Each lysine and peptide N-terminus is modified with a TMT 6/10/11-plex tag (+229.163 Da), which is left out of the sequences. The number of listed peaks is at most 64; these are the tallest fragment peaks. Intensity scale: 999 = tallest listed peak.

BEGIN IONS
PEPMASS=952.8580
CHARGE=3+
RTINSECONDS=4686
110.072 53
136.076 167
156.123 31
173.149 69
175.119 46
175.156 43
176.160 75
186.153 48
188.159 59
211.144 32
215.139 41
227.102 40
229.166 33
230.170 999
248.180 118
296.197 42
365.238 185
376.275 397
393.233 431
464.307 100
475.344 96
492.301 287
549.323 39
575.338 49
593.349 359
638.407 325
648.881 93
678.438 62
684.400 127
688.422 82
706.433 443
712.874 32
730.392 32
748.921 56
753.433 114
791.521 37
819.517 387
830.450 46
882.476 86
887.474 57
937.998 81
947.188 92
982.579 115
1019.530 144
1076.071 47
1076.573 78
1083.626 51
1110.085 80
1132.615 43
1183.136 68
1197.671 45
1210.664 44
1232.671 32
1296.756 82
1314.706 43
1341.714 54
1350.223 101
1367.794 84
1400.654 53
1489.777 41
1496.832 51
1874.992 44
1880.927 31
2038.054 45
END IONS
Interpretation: YVTLIYTNYEAGKEDYVK - 0.99
Modifications: only the fixed ones
Mass error: -1.5 ppm
Intensity explained: 85%
Backbone bonds with an ion: 16 of 17
Protein's organism: Equus caballus
Order not fixed by the main ion series: G12-K13
Fragment annotation:
mz,ion
136.076,imm. Y
215.139,internal TL
230.170,intact tag
365.238,a1
376.275,y1
393.233,b1
464.307,a2
475.344,y2
492.301,b2
575.338,b3-H2O
593.349,b3
638.407,y3
648.881,y7++
678.438,a4
684.400,y8++
688.422,b4-H2O
706.433,b4
748.921,y9++
753.433,y4
791.521,a5
819.517,b5
830.450,y10++
882.476,y5
887.474,y11++
937.998,y12++
947.188,prec-NH3+++
982.579,b6
1019.530,y13++
1076.071,y14++
1076.573,y14++ isotope
1083.626,b7
1110.085,b15++
1132.615,y15++
1183.136,y16++
1197.671,b8
1232.671,y17++
1296.756,y7
1367.794,y8
1489.777,b10
1496.832,y9
1874.992,y12
2038.054,y13

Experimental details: Taxon: Equus caballus. Conditions of this sample: strain: Warmblood; material: gluteus medius muscle; mixed groups: myofibrillar myopathy and control horses in one TMT10 set; extract: RIPA buffer protein extract, tryptic peptides. The protein sample was treated with trypsin for digestion. The peptides were measured on Q Exactive HF.